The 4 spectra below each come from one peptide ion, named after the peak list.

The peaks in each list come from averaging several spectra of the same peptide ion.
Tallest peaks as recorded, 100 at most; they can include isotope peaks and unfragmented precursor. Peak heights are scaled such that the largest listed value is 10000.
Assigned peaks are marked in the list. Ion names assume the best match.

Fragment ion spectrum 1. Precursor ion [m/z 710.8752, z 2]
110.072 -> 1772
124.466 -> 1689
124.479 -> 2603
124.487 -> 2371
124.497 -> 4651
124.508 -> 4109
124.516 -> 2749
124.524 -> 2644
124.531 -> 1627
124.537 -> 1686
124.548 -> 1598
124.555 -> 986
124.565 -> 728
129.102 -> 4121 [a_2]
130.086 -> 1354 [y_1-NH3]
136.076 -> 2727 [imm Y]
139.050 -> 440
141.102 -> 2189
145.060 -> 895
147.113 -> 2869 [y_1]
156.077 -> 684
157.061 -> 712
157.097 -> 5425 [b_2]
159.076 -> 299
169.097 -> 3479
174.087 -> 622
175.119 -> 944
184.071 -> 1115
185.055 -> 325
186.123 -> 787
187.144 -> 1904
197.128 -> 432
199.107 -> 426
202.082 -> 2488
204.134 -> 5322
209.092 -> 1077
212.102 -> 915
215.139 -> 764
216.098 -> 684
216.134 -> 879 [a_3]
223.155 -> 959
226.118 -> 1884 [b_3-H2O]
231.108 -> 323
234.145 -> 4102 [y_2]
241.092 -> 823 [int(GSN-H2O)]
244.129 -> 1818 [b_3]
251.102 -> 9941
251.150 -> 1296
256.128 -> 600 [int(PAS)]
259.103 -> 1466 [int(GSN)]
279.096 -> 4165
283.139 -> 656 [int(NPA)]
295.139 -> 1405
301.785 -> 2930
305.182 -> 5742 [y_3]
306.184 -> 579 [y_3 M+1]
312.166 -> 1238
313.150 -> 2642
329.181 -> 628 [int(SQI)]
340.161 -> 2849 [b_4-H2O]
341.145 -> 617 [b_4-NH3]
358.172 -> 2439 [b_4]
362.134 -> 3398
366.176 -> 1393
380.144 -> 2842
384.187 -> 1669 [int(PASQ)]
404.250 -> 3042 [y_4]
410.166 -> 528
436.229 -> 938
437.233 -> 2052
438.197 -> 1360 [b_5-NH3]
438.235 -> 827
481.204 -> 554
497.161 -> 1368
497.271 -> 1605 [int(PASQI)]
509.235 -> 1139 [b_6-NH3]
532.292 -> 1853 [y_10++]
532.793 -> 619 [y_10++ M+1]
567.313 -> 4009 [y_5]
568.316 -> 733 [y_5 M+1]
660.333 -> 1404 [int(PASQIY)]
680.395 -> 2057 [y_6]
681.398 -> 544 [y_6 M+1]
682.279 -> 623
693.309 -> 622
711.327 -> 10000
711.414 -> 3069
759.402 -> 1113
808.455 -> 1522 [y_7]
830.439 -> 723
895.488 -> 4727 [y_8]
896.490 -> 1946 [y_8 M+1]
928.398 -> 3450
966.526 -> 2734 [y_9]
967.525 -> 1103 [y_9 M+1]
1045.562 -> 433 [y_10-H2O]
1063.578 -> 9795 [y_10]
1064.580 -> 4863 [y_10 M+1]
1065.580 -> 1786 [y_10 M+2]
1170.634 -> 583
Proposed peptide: VGSNPASQIYVASK
Conf.: 99%

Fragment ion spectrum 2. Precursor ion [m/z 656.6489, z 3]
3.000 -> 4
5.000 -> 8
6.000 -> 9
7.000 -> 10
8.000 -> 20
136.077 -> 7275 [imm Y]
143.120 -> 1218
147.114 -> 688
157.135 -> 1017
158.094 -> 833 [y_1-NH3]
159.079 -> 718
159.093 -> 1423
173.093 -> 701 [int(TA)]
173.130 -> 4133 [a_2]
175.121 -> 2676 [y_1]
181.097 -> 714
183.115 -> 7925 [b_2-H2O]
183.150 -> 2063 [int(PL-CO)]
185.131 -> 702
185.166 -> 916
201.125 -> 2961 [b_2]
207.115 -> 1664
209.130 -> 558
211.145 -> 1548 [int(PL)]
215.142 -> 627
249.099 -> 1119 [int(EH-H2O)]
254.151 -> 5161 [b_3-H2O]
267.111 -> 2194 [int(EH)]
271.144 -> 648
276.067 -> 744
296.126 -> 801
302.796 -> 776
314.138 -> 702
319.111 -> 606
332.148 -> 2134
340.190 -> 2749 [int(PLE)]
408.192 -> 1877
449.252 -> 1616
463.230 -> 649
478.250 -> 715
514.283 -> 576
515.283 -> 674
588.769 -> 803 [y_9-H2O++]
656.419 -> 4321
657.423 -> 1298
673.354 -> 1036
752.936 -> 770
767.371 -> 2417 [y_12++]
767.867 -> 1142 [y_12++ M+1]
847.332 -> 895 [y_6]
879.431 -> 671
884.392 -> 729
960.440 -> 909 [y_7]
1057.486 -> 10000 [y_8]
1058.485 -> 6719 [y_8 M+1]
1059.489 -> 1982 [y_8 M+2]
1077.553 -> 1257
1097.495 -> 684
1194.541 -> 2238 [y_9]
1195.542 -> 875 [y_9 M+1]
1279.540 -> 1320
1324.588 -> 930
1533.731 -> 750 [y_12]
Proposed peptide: VTAYPLEHPLEC(+57.02)YGYR
Conf.: 90%

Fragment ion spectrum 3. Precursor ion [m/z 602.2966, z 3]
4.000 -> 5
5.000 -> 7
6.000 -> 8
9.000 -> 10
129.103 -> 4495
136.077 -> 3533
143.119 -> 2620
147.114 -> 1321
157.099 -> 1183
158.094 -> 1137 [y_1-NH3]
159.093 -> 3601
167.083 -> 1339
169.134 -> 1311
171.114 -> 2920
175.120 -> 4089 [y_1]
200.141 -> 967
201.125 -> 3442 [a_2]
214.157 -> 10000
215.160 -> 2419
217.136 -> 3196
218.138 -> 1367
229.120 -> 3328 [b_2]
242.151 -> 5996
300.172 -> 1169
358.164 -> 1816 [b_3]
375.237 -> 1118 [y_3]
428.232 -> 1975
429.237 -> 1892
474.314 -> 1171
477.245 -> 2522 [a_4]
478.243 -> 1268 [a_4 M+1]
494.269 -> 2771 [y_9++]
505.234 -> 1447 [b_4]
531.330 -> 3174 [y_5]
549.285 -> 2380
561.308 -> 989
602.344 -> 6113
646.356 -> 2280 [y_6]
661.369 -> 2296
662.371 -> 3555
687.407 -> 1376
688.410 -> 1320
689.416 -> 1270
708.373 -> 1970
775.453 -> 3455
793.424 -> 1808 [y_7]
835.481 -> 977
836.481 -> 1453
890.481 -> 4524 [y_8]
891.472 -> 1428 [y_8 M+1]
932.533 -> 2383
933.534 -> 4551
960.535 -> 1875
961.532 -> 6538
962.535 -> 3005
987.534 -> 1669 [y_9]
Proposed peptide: VEEFPSEPPFDGVISR
Conf.: 99%

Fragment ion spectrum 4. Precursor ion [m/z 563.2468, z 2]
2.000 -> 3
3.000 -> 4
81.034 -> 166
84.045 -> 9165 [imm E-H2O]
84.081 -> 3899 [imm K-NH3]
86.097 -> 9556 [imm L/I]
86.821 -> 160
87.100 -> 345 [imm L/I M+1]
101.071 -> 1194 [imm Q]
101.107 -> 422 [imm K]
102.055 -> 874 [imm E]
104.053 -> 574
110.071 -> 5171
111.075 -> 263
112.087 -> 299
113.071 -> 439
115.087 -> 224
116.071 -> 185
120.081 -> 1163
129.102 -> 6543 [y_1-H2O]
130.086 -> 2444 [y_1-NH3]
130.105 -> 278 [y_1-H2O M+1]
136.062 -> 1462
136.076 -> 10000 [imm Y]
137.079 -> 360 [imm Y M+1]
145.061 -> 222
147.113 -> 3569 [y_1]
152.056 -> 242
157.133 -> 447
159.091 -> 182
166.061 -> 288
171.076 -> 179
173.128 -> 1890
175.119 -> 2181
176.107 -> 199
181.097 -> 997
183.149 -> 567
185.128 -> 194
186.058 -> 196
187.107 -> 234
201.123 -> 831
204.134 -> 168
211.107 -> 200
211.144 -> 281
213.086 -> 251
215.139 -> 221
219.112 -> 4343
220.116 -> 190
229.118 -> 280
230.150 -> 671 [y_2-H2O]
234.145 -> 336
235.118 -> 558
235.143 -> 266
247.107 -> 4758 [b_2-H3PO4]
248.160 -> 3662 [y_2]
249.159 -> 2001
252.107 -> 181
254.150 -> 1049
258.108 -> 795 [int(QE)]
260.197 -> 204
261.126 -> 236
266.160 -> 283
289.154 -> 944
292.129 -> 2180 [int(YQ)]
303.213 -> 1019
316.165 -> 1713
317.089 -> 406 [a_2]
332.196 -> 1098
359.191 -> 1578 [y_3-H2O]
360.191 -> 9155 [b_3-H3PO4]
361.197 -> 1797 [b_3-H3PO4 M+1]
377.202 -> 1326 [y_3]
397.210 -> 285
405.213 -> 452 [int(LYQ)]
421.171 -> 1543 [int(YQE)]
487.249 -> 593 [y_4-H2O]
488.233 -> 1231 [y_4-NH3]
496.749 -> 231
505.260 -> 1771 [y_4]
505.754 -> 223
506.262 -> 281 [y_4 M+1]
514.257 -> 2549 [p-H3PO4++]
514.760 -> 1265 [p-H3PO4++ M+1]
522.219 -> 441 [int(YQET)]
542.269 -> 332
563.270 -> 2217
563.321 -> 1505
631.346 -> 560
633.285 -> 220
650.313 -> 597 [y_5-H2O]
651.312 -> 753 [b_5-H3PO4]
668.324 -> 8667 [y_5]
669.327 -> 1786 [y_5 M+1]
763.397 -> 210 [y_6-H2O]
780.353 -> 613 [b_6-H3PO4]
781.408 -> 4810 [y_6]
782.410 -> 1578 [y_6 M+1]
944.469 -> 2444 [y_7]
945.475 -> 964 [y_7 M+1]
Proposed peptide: T(+79.97)YLYQETK
Conf.: 99%

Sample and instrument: Sample species: Escherichia coli. The fragments were produced by HCD.